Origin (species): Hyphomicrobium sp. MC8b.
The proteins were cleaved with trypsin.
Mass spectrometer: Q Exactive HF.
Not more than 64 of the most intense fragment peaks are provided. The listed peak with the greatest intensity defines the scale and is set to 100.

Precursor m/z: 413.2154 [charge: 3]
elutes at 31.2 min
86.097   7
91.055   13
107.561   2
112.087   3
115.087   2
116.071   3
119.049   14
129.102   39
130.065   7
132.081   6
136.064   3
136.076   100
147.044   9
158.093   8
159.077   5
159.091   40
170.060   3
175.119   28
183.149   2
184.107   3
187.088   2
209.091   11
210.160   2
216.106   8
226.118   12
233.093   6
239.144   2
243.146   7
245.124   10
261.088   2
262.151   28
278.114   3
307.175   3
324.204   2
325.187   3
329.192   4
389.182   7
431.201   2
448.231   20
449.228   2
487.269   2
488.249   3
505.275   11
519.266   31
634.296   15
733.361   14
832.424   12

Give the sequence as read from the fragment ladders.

Precursor m/z 413.2154, charge 3+, neutral mass 1236.624 Da.

With water plus a proton (19.018) as the starting point, the y ladder from the C-terminus reads:
y1 175.119: +156.101 = R
y2 262.151: +87.032 = S
y3 448.231: +186.080 = W
y4 519.266: +71.035 = A
y5 634.296: +115.030 = D
y6 733.361: +99.065 = V
y7 832.424: +99.063 = V
Final y -> MH+: 405.21 = an unresolved gap

b series, reading in from the N-terminus, initial value a proton (1.007):
b2 278.114: +277.107 = a gap that fits N + Y (order open)
b4 505.275: +227.161 = a gap that fits K + V (order open)

Joining the ladders at b 278.114 and y 832.424: 128.10 = K

Together the steps give [277.107 Da]KVVDAWSR, with each open stretch written as its mass.

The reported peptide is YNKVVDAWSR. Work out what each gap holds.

- YN: calculated 277.106, observed 277.107
Whole peptide: calculated 1236.625 Da, measured 1236.624.

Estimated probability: 0.99
Fragment annotation: 136.076 = imm. Y; 159.091 = imm. W; 519.266 = y(4); 262.151 = y(2); 175.119 = y(1); 448.231 = y(3); 634.296 = y(5); 733.361 = y(6); 832.424 = y(7); 505.275 = b(4); 245.124 = y(2)-NH3; 158.093 = y(1)-NH3; 216.106 = y(3)-NH3++; 243.146 = int NK; 389.182 = b(3)-NH3; 112.087 = imm. R-NH3; 488.249 = b(4)-NH3; 278.114 = b(2); 431.201 = y(3)-NH3; 487.269 = b(4)-H2O; 261.088 = b(2)-NH3